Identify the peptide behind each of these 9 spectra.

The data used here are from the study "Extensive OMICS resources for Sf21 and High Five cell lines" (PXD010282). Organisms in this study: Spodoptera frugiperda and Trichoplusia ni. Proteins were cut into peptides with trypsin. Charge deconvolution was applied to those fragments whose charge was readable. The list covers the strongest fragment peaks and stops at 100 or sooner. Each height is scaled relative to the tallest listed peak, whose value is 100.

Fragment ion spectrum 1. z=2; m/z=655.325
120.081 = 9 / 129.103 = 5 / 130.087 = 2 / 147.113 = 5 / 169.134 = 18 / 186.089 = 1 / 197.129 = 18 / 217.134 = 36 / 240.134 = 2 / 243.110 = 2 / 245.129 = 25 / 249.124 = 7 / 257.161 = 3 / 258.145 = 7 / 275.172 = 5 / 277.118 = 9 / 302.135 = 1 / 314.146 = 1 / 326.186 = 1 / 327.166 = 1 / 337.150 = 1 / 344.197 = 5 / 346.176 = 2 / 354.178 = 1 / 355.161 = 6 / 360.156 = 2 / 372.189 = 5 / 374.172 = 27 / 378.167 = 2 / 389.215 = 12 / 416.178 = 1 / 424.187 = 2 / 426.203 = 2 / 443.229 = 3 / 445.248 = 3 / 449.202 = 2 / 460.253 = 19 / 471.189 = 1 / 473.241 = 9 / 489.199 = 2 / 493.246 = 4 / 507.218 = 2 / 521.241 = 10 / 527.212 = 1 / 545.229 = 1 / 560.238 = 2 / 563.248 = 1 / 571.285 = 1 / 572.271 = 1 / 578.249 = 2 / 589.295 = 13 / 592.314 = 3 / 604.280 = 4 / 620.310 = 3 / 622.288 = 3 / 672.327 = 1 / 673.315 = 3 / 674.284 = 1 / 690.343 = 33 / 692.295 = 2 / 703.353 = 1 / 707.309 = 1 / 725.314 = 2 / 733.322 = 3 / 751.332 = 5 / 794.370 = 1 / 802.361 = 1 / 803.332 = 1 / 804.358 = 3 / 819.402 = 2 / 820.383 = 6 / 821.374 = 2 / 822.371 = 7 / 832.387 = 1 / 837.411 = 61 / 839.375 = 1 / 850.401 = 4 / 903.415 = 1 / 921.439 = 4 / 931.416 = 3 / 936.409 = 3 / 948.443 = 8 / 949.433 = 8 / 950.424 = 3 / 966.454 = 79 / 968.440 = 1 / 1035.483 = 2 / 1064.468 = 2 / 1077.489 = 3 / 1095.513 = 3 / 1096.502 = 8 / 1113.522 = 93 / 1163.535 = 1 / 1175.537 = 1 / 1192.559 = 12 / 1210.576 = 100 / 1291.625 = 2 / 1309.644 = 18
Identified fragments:
y1 +K: 147.113
y2 +Q: 275.172
y3 +N: 389.215
y4 +A: 460.253
y5 +E: 589.295
y6 +T: 690.343
y7 +F: 837.411
y8 +E: 966.454
y9 +F: 1113.522
y10 +P: 1210.576
b2 +VP: 197.129
b3 +F: 344.197
b4 +E: 473.241
b5 +F: 620.310
b7 +TE: 850.401
b8 +A: 921.439
b9 +N: 1035.483
b10 +Q: 1163.535
y1-H2O: 129.103
y1-NH3: 130.087
y2-H2O: 257.161
y2-NH3: 258.145
y3-NH3: 372.189
y4-NH3: 443.229
y5-H2O: 571.285
y5-NH3: 572.271
y6-H2O: 672.327
y6-NH3: 673.315
y7-H2O: 819.402
y7-NH3: 820.383
y8-H2O: 948.443
y8-NH3: 949.433
y9-H2O: 1095.513
y9-NH3: 1096.502
y10-H2O: 1192.559
b3-H2O: 326.186
b6-H2O: 703.353
b7-H2O: 832.387
a2: 169.134
a4: 445.248
a5: 592.314
precursor: 1309.644
int(AN): 186.089
int(PF-CO): 217.134
int(NQ): 243.110
int(PF): 245.129
int(FT): 249.124
int(FE): 277.118
int(TEA): 302.135
int(ANQ): 314.146
int(EFT-H2O): 360.156
int(PFE): 374.172
int(EFT): 378.167
int(TEAN): 416.178
int(FEF): 424.187
int(FTEA): 449.202
int(PFEF): 521.241
int(PFEFT): 622.288
int(PFEFTE): 751.332
imm. F: 120.081
Suggested sequence: VPFEFTEANQK
Estimated confidence: 0.99
Runners-up: none in contention
Mods: none
Measured neutral mass: 1308.635 Da
Order taken from the database: none

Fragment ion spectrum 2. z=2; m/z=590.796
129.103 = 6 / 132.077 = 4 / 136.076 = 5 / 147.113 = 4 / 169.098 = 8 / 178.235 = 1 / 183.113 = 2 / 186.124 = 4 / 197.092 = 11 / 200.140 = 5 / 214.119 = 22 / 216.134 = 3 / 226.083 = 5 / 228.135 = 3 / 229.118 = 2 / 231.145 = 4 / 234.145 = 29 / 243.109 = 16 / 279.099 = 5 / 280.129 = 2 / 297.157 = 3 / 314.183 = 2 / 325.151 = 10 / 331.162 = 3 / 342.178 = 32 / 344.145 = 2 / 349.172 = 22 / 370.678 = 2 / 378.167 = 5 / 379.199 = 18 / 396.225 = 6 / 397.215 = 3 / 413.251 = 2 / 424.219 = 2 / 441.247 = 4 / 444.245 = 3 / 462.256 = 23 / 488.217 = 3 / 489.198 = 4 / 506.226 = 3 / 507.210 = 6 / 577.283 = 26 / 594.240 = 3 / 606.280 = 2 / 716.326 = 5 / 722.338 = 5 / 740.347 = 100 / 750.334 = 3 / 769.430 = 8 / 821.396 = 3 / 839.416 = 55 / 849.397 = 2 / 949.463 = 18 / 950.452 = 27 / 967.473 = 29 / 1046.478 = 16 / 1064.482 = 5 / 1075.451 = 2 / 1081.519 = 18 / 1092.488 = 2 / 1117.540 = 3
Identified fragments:
y1 +K: 147.113
y2 +S: 234.145
y3 +D: 349.172
y4 +I: 462.256
y5 +D: 577.283
y6 +Y: 740.347
y6^2: 370.678
y7 +V: 839.416
y8 +Q: 967.473
y9 +N: 1081.519
b2 +VN: 214.119
b3 +Q: 342.178
b4 +V: 441.247
y1-H2O: 129.103
y2-H2O: 216.134
y3-H2O: 331.162
y4-H2O: 444.245
y6-H2O: 722.338
y8-H2O: 949.463
y8-NH3: 950.452
y9-NH3: 1064.482
b2-NH3: 197.092
b3-NH3: 325.151
b4-NH3: 424.219
a2: 186.124
a3: 314.183
a4: 413.251
int(QV-CO): 200.140
int(QV): 228.135
int(DI): 229.118
int(NQ): 243.109
int(YD): 279.099
int(DID): 344.145
int(VYD): 378.167
int(QVYD): 506.226
int(YDID): 507.210
imm. Y: 136.076
Suggested sequence: VNQVYDIDSK
Estimated confidence: 0.99
Runners-up: none in contention
Mods: none
Measured neutral mass: 1179.577 Da
Order taken from the database: none

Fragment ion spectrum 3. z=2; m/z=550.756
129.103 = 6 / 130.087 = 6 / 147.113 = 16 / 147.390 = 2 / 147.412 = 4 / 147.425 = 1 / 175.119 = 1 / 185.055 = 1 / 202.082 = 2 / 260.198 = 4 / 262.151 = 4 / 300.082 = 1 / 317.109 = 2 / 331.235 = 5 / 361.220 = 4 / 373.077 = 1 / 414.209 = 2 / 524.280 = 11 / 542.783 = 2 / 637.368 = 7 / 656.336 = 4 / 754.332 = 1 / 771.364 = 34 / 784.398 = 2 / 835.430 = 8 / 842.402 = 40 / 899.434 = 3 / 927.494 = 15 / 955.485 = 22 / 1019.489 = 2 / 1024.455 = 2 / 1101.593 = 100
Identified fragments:
y1 +R: 175.119
y2 +S: 262.151
y3 +V: 361.220
y4 +Y: 524.280
y5 +L: 637.368
y6 +M(+15.99): 784.398
y7 +D: 899.434
b2 +SN: 202.082
b3 +D: 317.109
y7-CH4SO: 835.430
b2-NH3: 185.055
b3-NH3: 300.082
Suggested sequence: SNDM(+15.99)LYVSR
Estimated confidence: 0.90
Runners-up: none in contention
Mods: oxidation on M4
Measured neutral mass: 1099.497 Da
Order taken from the database: S1-N2

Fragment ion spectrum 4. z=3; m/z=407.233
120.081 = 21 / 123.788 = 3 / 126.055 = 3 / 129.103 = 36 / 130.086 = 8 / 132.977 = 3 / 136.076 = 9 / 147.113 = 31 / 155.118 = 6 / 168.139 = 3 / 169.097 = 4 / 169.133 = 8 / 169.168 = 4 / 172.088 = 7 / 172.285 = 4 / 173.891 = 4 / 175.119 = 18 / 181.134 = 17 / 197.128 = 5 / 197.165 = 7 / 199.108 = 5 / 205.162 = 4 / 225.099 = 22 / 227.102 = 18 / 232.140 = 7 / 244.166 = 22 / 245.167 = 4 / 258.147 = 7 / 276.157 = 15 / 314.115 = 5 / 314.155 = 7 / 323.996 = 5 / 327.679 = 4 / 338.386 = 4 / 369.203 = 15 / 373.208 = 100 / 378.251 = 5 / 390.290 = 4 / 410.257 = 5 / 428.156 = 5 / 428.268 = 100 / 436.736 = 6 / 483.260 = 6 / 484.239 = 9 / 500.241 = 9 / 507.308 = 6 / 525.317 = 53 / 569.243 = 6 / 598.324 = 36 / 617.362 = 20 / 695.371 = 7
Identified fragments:
y1 +K: 147.113
y2 +E: 276.157
y3 +P: 373.208
y5 +PQ: 598.324
y6 +P: 695.371
b3 +KWI: 428.268
b4 +P: 525.317
y1-H2O: 129.103
y1-NH3: 130.086
y2-H2O: 258.147
y4-H2O: 483.260
y4-NH3: 484.239
b3-H2O: 410.257
b4-H2O: 507.308
int(PE-CO): 199.108
int(PE): 227.102
Suggested sequence: KWIPPPQPEK
Estimated confidence: 0.99
Runners-up: none in contention
Mods: none
Measured neutral mass: 1218.677 Da
Order taken from the database: K1-I3, P6-Q7

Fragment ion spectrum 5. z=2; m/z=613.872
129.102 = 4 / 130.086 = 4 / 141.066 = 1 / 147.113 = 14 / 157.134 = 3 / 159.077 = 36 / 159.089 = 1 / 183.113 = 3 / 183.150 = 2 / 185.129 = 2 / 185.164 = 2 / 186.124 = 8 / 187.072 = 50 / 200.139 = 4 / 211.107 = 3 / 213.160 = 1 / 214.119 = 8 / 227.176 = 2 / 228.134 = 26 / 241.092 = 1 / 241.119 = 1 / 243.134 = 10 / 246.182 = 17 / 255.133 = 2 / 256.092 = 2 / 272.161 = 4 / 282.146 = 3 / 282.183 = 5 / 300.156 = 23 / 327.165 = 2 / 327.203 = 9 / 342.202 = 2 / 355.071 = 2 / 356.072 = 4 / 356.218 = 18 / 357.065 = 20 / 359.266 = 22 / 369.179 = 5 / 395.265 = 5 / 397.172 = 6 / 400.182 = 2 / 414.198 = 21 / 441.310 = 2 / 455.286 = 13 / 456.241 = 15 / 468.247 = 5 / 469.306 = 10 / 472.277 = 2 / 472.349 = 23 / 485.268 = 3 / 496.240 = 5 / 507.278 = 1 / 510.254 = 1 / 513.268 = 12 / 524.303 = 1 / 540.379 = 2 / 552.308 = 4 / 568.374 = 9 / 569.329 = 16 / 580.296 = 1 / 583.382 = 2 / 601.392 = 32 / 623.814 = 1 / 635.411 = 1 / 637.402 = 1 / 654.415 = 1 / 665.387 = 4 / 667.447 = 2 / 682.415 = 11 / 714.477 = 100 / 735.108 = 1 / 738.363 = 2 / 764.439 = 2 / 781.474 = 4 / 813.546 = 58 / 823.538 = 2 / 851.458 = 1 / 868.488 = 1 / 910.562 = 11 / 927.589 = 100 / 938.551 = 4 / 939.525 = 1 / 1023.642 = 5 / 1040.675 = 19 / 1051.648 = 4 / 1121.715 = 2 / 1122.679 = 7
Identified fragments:
y1 +K: 147.113
y2 +V: 246.182
y3 +L: 359.266
y4 +I: 472.349
y5 +E: 601.392
y6 +L: 714.477
y7 +V: 813.546
y8 +N: 927.589
y9 +L: 1040.675
b2 +DA: 187.072
b3 +L: 300.156
b4 +N: 414.198
b5 +V: 513.268
y1-H2O: 129.102
y1-NH3: 130.086
y5-H2O: 583.382
y8-NH3: 910.562
y9-NH3: 1023.642
b3-H2O: 282.146
b4-NH3: 397.172
b5-NH3: 496.240
b7-NH3: 738.363
b8-NH3: 851.458
a2: 159.077
a3: 272.161
int(AL-CO): 157.134
int(AL): 185.129
int(VL-CO): 185.164
int(NV-CO): 186.124
int(LN-CO): 200.139
int(VL): 213.160
int(NV): 214.119
int(IL): 227.176
int(LN): 228.134
int(LE): 243.134
int(LNV): 327.203
int(VLE): 342.202
int(LEI): 356.218
int(VLEI): 455.286
int(LEIL): 469.306
Suggested sequence: DALNVLEILVK
Estimated confidence: 0.99
Runners-up: none in contention
Mods: none
Measured neutral mass: 1225.729 Da
Order taken from the database: D1-A2

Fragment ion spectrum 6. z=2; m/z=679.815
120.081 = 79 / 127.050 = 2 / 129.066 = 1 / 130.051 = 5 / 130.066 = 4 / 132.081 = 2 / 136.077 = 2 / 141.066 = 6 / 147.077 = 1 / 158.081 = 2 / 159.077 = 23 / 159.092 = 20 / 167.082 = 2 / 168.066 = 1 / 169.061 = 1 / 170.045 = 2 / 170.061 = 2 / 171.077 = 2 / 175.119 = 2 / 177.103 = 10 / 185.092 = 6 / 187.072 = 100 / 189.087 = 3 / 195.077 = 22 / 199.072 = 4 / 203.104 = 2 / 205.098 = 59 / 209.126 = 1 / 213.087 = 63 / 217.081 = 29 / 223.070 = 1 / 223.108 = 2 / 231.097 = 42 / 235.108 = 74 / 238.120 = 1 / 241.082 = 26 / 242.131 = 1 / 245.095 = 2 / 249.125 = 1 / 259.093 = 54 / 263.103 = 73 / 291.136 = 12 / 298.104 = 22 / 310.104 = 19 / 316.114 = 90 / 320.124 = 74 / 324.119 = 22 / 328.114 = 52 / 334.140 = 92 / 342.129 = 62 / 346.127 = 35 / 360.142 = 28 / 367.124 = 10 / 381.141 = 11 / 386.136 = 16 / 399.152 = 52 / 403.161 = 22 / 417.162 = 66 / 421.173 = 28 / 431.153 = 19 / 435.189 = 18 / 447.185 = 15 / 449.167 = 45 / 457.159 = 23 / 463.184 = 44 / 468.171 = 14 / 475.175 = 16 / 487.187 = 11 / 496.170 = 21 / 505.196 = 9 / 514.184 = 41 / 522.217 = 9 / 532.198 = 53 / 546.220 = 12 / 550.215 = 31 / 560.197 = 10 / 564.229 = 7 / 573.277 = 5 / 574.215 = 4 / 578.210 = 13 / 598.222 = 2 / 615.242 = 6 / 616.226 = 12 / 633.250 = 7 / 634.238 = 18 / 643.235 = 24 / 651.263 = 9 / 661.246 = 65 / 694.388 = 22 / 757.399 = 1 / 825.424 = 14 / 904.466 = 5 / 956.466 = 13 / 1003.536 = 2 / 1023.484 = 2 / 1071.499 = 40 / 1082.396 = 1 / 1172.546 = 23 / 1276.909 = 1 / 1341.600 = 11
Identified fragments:
y1 +R: 175.119
y6: 694.388
y7 +M: 825.424
y8 +M: 956.466
y9 +D: 1071.499
y10 +T: 1172.546
b3 +WTD: 403.161
imm. Y: 136.077
imm. W: 159.092
Suggested sequence: WTDMMGVSLYR
Estimated confidence: 0.90
Runners-up: none in contention
Mods: none
Measured neutral mass: 1357.615 Da
Order taken from the database: G6-Y10

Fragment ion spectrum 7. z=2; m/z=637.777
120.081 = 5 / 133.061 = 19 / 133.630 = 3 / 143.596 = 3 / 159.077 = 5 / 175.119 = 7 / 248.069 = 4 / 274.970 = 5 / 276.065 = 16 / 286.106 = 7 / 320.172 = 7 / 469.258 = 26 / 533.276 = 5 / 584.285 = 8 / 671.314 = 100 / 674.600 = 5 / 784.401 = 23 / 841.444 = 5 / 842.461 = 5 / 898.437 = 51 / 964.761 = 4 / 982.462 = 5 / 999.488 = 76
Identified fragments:
y1 +R: 175.119
y3 +FF: 469.258
y4 +D: 584.285
y5 +S: 671.314
y6 +I: 784.401
y7 +N: 898.437
y8 +T: 999.488
b2 +DC(+57.02): 276.065
y8-NH3: 982.462
a2: 248.069
imm. F: 120.081
Suggested sequence: DC(+57.02)TNISDFFR
Estimated confidence: 0.99
Runners-up: none in contention
Mods: carbamidomethylation on C2
Measured neutral mass: 1273.539 Da
Order taken from the database: D1-C2

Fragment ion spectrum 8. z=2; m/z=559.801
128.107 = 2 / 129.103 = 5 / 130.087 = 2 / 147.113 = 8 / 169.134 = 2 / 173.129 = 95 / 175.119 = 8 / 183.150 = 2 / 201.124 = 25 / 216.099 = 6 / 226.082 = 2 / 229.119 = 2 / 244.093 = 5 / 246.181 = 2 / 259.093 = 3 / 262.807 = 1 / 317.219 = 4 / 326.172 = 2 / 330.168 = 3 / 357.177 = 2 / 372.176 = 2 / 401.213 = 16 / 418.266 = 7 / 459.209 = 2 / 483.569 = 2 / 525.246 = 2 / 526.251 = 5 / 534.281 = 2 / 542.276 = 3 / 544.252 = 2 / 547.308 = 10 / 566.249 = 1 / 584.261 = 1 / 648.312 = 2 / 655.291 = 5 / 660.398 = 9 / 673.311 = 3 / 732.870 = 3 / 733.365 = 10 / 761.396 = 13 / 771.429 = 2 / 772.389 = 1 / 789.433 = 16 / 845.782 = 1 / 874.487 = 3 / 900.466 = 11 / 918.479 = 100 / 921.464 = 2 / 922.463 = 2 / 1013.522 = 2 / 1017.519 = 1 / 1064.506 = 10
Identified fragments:
y1 +K: 147.113
y2 +V: 246.181
y3 +A: 317.219
y4 +T: 418.266
y5 +E: 547.308
y6 +I: 660.398
y7 +E: 789.433
y8 +E: 918.479
b2 +TV: 201.124
b3 +E: 330.168
b4 +E: 459.209
y1-H2O: 129.103
y1-NH3: 130.087
y7-H2O: 771.429
y8-H2O: 900.466
a2: 173.129
int(VE): 229.119
int(EE): 259.093
int(EEI): 372.176
Suggested sequence: TVEEIETAVK
Estimated confidence: 0.99
Runners-up: none in contention
Mods: none
Measured neutral mass: 1117.587 Da
Order taken from the database: T1-V2

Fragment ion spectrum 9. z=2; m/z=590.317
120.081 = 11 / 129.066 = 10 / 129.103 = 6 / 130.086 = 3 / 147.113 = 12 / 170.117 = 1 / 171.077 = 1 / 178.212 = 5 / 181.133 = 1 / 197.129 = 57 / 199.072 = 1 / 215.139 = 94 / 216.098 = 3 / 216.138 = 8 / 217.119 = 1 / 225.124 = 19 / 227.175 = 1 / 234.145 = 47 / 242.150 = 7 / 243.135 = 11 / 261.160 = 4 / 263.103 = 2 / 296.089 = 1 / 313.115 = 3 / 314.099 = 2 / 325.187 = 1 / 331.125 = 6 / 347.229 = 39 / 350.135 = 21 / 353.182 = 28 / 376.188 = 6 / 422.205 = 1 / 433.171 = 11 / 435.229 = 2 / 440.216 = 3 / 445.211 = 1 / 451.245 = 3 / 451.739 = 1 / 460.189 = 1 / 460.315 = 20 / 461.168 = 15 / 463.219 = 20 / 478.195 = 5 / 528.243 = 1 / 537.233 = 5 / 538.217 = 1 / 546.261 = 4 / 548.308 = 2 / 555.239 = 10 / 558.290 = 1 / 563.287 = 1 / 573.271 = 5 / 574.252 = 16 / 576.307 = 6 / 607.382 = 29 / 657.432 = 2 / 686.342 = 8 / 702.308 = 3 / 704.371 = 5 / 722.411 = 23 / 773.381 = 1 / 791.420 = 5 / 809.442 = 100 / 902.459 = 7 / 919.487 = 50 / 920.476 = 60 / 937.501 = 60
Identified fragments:
y1 +K: 147.113
y2 +S: 234.145
y3 +L: 347.229
y4 +L: 460.315
y5 +F: 607.382
y6 +D: 722.411
y7 +S: 809.442
y8 +Q: 937.501
b2 +EI: 243.135
y1-H2O: 129.103
y1-NH3: 130.086
y2-NH3: 217.119
y8-H2O: 919.487
y8-NH3: 920.476
b2-H2O: 225.124
b3-H2O: 353.182
b4-H2O: 440.216
b5-H2O: 555.239
b6-H2O: 702.308
a2: 215.139
int(QS): 216.098
int(LL): 227.175
int(IQ): 242.150
int(FL): 261.160
int(DF): 263.103
int(QSD-H2O): 313.115
int(QSD): 331.125
int(SDF): 350.135
int(DFL): 376.188
int(SDFL): 463.219
int(QSDF): 478.195
imm. F: 120.081
Suggested sequence: EIQSDFLLSK
Estimated confidence: 0.99
Runners-up: none in contention
Mods: none
Measured neutral mass: 1178.619 Da
Order taken from the database: E1-I2